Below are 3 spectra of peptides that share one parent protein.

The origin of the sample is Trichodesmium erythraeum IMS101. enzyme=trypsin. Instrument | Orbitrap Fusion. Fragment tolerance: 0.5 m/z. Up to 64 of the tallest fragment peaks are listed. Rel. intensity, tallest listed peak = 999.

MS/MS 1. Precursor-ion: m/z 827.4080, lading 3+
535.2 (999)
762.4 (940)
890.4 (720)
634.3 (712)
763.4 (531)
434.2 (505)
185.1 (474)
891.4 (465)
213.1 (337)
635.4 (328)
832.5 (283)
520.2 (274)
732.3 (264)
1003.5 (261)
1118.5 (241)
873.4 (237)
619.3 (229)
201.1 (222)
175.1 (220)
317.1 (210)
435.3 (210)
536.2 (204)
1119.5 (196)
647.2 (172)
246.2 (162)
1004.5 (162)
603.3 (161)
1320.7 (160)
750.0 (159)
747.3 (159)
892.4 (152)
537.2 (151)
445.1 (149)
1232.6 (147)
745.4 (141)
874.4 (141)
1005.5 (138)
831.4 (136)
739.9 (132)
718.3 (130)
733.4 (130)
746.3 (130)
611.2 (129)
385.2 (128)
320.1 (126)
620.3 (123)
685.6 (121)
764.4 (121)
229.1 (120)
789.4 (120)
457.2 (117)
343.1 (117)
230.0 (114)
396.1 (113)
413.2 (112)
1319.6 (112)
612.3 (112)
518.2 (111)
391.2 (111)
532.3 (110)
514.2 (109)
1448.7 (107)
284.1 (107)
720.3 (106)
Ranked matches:
- VIFGDAEVTTGASNDLQQVTGMAR (confidence 99%)
Fragment matches: 175.1: y1, 246.2: y2, 434.2: y4, 535.2: y5, 634.3: y6, 762.4: y7, 890.4: y8, 1003.5: y9, 1118.5: y10, 1232.6: y11, 1319.6: y12, 213.1: b2, 532.3: b5, 603.3: b6, 732.3: b7, 831.4: b8, 229.1: y2-NH3, 518.2: y5-NH3, 745.4: y7-NH3, 873.4: y8-NH3, 514.2: b5-H2O, 185.1: a2, 536.2: y5 13C, 635.4: y6 13C, 733.4: b7 13C, 763.4: y7 13C, 874.4: y8-NH3 13C, 891.4: y8 13C, 1004.5: y9 13C, 1119.5: y10 13C

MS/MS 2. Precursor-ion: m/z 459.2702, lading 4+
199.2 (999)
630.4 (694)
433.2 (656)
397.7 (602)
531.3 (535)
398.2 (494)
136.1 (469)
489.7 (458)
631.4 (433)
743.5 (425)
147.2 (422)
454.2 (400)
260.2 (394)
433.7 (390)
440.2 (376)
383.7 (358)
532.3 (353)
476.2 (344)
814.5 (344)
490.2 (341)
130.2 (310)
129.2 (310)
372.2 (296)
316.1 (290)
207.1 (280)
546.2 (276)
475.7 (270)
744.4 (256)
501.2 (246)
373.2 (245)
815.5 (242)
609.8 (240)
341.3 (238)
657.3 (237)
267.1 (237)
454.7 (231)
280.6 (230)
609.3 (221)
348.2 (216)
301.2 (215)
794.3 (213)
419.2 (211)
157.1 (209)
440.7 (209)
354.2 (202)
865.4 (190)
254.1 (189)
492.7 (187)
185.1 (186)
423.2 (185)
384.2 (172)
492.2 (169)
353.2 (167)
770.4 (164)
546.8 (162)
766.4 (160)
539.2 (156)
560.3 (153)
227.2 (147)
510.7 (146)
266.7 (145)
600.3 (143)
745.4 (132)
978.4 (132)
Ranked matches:
- LIAYHEVGHAIVGTLLK (confidence 99%)
Fragment matches: 147.2: y1, 260.2: y2, 531.3: y5, 630.4: y6, 743.5: y7, 814.5: y8, 476.2: y9^2, 227.2: b2, 510.7: b9^2, 546.2: b10^2, 199.2: a2, 136.1: imm. Y, 744.4: y7 13C

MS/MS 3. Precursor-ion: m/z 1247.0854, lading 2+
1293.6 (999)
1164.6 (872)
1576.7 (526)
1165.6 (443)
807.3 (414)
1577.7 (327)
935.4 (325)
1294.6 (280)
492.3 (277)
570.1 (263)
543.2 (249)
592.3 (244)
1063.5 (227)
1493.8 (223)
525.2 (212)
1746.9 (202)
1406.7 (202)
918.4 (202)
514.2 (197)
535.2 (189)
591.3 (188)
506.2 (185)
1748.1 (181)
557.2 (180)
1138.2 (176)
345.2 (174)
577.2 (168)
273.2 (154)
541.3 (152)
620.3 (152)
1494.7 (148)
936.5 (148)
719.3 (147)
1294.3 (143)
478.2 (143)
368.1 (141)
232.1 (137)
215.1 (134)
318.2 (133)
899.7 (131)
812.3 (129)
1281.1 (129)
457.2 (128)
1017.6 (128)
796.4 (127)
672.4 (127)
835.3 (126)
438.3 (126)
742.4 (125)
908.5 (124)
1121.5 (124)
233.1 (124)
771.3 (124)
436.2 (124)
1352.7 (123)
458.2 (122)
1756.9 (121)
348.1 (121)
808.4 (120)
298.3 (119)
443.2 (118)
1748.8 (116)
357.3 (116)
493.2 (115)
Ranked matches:
- YGM[+15.9949]SDLGLM[+15.9949]SLETQQSEVFLGR (confidence 99%)
Fragment matches: 232.1: y2, 345.2: y3, 492.3: y4, 591.3: y5, 807.3: y7, 935.4: y8, 1063.5: y9, 1164.6: y10, 1293.6: y11, 1406.7: y12, 1493.8: y13, 368.1: b3, 570.1: b5, 215.1: y2-NH3, 918.4: y8-NH3, 835.3: b8-H2O, 493.2: y4 13C, 808.4: y7 13C, 936.5: y8 13C, 1165.6: y10 13C, 1494.7: y13 13C

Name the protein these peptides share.
ATP-dependent zinc metalloprotease FtsH (ftsH, Q10W04).

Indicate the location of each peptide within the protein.
LIAYHEVGHAIVGTLLK (430-446), VIFGDAEVTTGASNDLQQVTGMAR (498-521), YGMSDLGLMSLETQQSEVFLGR (527-548).

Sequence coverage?
Covered: 63 of 628 residues = 10%.